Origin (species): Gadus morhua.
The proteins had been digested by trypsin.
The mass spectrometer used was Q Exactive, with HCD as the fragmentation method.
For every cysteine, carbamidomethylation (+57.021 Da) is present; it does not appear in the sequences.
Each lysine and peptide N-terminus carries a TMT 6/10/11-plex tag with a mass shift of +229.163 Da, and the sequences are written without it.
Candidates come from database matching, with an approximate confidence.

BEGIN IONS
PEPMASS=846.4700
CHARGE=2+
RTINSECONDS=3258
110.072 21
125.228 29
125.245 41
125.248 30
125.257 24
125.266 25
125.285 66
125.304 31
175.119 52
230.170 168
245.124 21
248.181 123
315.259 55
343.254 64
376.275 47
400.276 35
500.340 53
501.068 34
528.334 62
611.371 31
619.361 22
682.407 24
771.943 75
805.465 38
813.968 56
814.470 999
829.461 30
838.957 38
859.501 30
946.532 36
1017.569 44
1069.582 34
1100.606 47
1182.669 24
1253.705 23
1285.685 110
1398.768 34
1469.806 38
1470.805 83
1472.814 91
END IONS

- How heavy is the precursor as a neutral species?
  Computed: 1690.925 Da. Method: (m/z − 1.00728) × 2.

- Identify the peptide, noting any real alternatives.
  LGQM[Oxidation]ASSGVGLALSR 99%

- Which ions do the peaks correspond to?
  175.119 -> y1; 230.170 -> cleaved tag; 245.124 -> y2-NH3; 315.259 -> a1; 343.254 -> b1; 400.276 -> b2; 500.340 -> a3; 528.334 -> b3; 611.371 -> b4-CH4SO; 682.407 -> b5-CH4SO; 814.470 -> precursor-CH4SO++; 859.501 -> y9; 946.532 -> y10; 1017.569 -> y11; 1069.582 -> b10-CH4SO; 1100.606 -> y12-CH4SO; 1182.669 -> b11-CH4SO; 1253.705 -> b12-CH4SO; 1285.685 -> y14-CH4SO

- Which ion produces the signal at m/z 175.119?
  That peak, m/z 175.119, is y1: the last residue (R), charge 1+.

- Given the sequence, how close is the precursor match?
  Calculated m/z: 846.4692; error: +0.9 ppm.

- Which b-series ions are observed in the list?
  b1, b2 and b3.

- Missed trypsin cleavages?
  Zero.